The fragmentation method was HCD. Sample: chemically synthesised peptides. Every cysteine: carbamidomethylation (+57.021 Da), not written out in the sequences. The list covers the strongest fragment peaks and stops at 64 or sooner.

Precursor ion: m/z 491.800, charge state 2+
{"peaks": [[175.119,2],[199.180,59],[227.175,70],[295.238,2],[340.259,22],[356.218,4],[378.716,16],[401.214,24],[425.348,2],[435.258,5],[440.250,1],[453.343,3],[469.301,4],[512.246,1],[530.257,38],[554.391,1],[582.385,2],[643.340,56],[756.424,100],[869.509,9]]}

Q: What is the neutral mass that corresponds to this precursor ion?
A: In daltons, 981.585, from (m/z − 1.00728) × 2.

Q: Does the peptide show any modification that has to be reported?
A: No modification to report.

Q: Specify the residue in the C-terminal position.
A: R = arginine.

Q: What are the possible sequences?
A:
1. LLLLEPER	99%

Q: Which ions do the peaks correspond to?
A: 175.119 y1 | 199.180 a2 | 227.175 b2 | 340.259 b3 | 356.218 internal LLE | 378.716 y6²⁺ | 401.214 y3 | 425.348 a4 | 435.258 y7²⁺ | 453.343 b4 | 469.301 internal LLLE | 512.246 y4-H2O | 530.257 y4 | 554.391 a5 | 582.385 b5 | 643.340 y5 | 756.424 y6 | 869.509 y7

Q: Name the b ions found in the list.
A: b2, b3, b4 and b5.

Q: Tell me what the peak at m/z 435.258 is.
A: The signal at m/z 435.258 is annotated y7²⁺: the last 7 residues (LLLEPER), charge 2+.

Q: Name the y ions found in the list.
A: y1, y3, y4, y5, y6 and y7.